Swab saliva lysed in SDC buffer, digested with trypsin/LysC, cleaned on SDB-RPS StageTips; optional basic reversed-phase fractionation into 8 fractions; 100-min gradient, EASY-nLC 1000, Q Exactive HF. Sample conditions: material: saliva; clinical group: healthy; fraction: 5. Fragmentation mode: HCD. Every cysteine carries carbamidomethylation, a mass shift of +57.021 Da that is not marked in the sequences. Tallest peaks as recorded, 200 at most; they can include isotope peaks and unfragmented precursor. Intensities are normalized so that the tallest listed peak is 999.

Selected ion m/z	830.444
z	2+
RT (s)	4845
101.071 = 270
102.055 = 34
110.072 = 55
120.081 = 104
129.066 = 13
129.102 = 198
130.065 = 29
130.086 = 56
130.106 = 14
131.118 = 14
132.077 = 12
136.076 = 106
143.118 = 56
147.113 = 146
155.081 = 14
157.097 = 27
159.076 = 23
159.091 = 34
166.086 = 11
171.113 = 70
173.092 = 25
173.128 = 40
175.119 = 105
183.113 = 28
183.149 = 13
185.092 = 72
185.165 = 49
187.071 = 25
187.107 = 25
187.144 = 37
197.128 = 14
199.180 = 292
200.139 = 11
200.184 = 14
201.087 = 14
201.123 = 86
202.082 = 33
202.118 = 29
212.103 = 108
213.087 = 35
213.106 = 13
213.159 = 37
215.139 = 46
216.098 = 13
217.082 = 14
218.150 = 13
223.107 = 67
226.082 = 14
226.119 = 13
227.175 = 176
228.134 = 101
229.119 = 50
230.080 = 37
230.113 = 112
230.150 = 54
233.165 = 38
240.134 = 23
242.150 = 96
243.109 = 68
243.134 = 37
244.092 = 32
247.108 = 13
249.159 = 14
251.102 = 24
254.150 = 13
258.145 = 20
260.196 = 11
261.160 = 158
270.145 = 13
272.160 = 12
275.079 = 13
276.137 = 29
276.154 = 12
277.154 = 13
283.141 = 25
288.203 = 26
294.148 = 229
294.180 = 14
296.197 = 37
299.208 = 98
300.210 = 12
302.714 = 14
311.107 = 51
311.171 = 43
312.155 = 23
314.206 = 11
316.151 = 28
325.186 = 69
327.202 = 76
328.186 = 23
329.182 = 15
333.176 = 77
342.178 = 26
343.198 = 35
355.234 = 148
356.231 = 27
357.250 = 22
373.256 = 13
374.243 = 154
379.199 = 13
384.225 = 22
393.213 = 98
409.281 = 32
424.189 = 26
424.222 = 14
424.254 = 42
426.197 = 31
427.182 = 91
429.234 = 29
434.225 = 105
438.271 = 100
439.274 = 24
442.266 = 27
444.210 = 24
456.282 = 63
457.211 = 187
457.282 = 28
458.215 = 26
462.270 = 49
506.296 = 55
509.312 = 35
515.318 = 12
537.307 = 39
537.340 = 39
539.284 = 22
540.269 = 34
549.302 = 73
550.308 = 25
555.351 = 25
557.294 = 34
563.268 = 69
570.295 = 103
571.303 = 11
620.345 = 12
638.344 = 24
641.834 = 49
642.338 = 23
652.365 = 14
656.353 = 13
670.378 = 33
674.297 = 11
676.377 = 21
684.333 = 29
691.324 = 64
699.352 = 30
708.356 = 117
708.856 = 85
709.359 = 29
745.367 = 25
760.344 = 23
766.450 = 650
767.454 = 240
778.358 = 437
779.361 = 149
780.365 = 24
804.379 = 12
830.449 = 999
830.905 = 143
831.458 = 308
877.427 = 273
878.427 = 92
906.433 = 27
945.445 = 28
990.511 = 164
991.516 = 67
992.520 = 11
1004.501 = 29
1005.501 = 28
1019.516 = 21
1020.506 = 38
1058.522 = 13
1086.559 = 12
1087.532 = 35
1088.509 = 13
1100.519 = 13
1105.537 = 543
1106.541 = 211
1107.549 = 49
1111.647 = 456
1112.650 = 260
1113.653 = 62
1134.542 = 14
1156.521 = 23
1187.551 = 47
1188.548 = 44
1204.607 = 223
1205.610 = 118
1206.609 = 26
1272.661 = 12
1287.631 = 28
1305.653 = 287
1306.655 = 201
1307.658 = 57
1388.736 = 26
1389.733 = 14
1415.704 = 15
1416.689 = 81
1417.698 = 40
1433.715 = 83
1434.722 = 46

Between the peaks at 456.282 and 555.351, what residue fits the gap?
For a gap of 99.069, the match is valine (V), with residue mass 99.068.

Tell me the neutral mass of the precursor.
Mass (neutral) 1658.873 Da, computed as (m/z − 1.00728) × 2.

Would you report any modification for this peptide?
No, there is none to report.

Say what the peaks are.
- 101.071: imm Q
- 102.055: imm E
- 129.102: y1-H2O
- 130.086: y1-NH3
- 130.106: y1-H2O iso1
- 147.113: y1
- 159.076: internal-TG
- 173.128: internal-TV-CO
- 183.113: internal-TV-H2O
- 185.165: internal-LV-CO
- 187.071: internal-GE
- 187.107: internal-VS
- 199.180: a2
- 200.184: a2 iso1
- 201.123: internal-TV
- 202.118: internal-QT-CO
- 212.103: internal-QT-H2O
- 213.106: internal-QT-H2O iso1
- 213.159: internal-LV
- 216.098: internal-SQ
- 227.175: b2
- 229.119: internal-DL
- 230.113: internal-QT
- 242.150: internal-LQ
- 258.145: y2-H2O
- 276.154: y2
- 311.171: internal-QTV-H2O
- 316.151: y3-NH3
- 325.186: internal-LQT-H2O
- 328.186: internal-VDL
- 329.182: internal-QTV
- 333.176: y3
- 343.198: internal-LQT
- 355.234: b3
- 429.234: internal-TVDL
- 434.225: y4
- 438.271: b4-H2O
- 439.274: b4-H2O iso1
- 442.266: internal-LQTV
- 444.210: internal-QTVD
- 456.282: b4
- 457.282: b4 iso1
- 537.340: b5-H2O
- 555.351: b5
- 563.268: y5
- 652.365: b6-H2O
- 670.378: b6
- 674.297: y6-NH3
- 691.324: y6
- 708.356: y13-H2O++
- 708.856: y13-H2O++ iso1
- 709.359: y13-H2O++ iso2
- 760.344: y7-H2O
- 778.358: y7
- 779.361: y7 iso1
- 780.365: y7 iso2
- 830.449: precursor++
- 877.427: y8
- 878.427: y8 iso1
- 990.511: y9
- 991.516: y9 iso1
- 992.520: y9 iso2
- 1087.532: y10-H2O
- 1088.509: y10-NH3
- 1105.537: y10
- 1106.541: y10 iso1
- 1107.549: y10 iso2
- 1204.607: y11
- 1205.610: y11 iso1
- 1206.609: y11 iso2
- 1305.653: y12
- 1306.655: y12 iso1
- 1307.658: y12 iso2
- 1415.704: y13-H2O
- 1416.689: y13-NH3
- 1417.698: y13-NH3 iso1
- 1433.715: y13
- 1434.722: y13 iso1

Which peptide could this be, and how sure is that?
1) ILQTVDLVSQETGEK | 99%

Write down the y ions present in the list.
y1, y2, y3, y4, y5, y6, y7, y8, y9, y10, y11, y12 and y13.